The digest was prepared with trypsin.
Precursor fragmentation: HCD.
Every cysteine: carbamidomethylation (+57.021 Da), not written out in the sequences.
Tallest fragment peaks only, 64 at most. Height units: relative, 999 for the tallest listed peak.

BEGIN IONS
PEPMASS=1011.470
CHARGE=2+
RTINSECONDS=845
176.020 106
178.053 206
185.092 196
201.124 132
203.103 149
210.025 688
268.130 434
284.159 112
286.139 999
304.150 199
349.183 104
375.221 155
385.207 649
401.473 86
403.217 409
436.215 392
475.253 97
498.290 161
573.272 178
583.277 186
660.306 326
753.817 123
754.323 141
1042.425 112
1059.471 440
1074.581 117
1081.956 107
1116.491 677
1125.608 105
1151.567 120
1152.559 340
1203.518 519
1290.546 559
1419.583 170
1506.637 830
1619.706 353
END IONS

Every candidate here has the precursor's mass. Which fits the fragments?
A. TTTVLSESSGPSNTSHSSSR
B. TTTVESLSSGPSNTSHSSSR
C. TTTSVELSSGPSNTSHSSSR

It is A, TTTVLSESSGPSNTSHSSSR.

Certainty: confident
Peak assignments: {"185.092": "b(2)-H2O", "201.124": "int(TV)", "203.103": "b(2)", "286.139": "b(3)-H2O", "304.150": "b(3)", "349.183": "y(3)", "375.221": "a(4)", "385.207": "b(4)-H2O", "403.217": "b(4)", "436.215": "y(4)", "498.290": "b(5)-H2O", "573.272": "y(5)", "660.306": "y(6)", "753.817": "y(15)++", "754.323": "y(15)++ isotope", "1059.471": "y(10)", "1116.491": "y(11)", "1203.518": "y(12)", "1290.546": "y(13)", "1419.583": "y(14)", "1506.637": "y(15)", "1619.706": "y(16)"}